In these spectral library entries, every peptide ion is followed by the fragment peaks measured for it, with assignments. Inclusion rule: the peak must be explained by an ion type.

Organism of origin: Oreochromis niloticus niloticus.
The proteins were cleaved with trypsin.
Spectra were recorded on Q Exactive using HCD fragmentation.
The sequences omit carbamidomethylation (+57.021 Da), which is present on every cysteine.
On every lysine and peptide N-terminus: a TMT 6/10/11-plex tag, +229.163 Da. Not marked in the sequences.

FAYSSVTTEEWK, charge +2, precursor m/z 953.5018
1529.759 / 6 "y11+"
1459.724 / 5 "y10+ isotope"
1458.722 / 5 "y10+"
1344.655 / 7 "b10+"
1295.664 / 10 "y9+"
1215.606 / 6 "b9+"
1208.632 / 6 "y8+"
1022.535 / 13 "y6+"
985.517 / 6 "b7+"
944.492 / 8 "parent-H2O++"
921.486 / 8 "y5+"
884.473 / 10 "b6+"
820.441 / 6 "y4+"
785.401 / 14 "b5+"
767.392 / 5 "b5-H2O+"
698.372 / 10 "b4+"
691.397 / 10 "y3+"
611.338 / 20 "b3+"
583.342 / 9 "a3+"
562.354 / 27 "y2+"
448.275 / 36 "b2+"
420.280 / 11 "a2+"
377.238 / 38 "b1+"
376.275 / 41 "y1+"
349.243 / 20 "a1+"
230.170 / 100 "whole tag"
Estimated probability: 0.99

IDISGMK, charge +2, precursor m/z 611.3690
879.483 / 13 "y6+"
846.459 / 3 "b6+"
764.457 / 13 "y5+"
715.420 / 5 "b5+"
658.404 / 5 "b4+"
651.372 / 16 "y4+"
571.367 / 8 "b3+"
564.339 / 8 "y3+"
543.371 / 2 "a3+"
507.317 / 3 "y2+"
458.282 / 37 "b2+"
376.276 / 20 "y1+"
343.255 / 11 "b1+"
315.260 / 12 "a1+"
230.170 / 100 "whole tag"
Estimated probability: 0.99

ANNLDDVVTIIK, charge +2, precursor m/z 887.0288
1171.616 / 9 "b9+"
1153.603 / 7 "b9-H2O+"
1070.566 / 13 "b8+"
1016.656 / 6 "y7+"
971.500 / 16 "b7+"
901.626 / 10 "y6+"
878.517 / 11 "parent-NH3++"
872.431 / 31 "b6+"
802.559 / 7 "y5+"
757.404 / 18 "b5+"
703.492 / 15 "y4+"
642.376 / 7 "b4+"
602.444 / 8 "y3+"
529.294 / 14 "b3+"
489.360 / 23 "y2+"
415.250 / 8 "b2+"
376.275 / 60 "y1+"
301.207 / 15 "b1+"
273.212 / 9 "a1+"
230.170 / 100 "whole tag"
Estimated probability: 0.99

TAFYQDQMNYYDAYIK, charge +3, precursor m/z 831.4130
1083.530 / 14 "b7+"
1001.550 / 10 "y6+"
955.472 / 20 "b6+"
840.444 / 16 "b5+"
838.487 / 19 "y5+"
723.461 / 18 "y4+"
712.387 / 25 "b4+"
652.424 / 20 "y3+"
549.324 / 48 "b3+"
489.360 / 35 "y2+"
402.254 / 12 "b2+"
376.275 / 74 "y1+"
331.218 / 8 "b1+"
279.097 / 8 "internal YD"
246.090 / 6 "internal MN"
244.093 / 20 "internal QD"
230.170 / 72 "whole tag"
136.076 / 100 "imm. Y"
120.081 / 39 "imm. F"
104.053 / 16 "imm. M"
101.071 / 21 "imm. Q"
Estimated probability: 0.99

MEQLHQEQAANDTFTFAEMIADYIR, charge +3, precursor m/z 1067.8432
1577.768 / 10 "y13+"
1329.652 / 21 "y11+"
1228.602 / 18 "y10+"
1081.533 / 26 "y9+"
1010.495 / 14 "y8+"
996.512 / 14 "b6+"
881.454 / 17 "y7+"
868.453 / 31 "b5+"
812.881 / 16 "b12++"
731.395 / 55 "b4+"
703.401 / 13 "a4+"
698.348 / 19 "b10++"
662.829 / 40 "b9++"
637.330 / 14 "y5+"
627.310 / 51 "b8++"
618.311 / 44 "b3+"
563.281 / 49 "b7++"
498.760 / 47 "b6++"
490.253 / 13 "b2+"
451.266 / 40 "y3+"
434.731 / 28 "b5++"
266.124 / 11 "internal HQ"
258.108 / 11 "internal EQ"
230.170 / 23 "whole tag"
175.119 / 39 "y1+"
120.081 / 25 "imm. F"
110.071 / 100 "imm. H"
101.071 / 21 "imm. Q"
Estimated probability: 0.99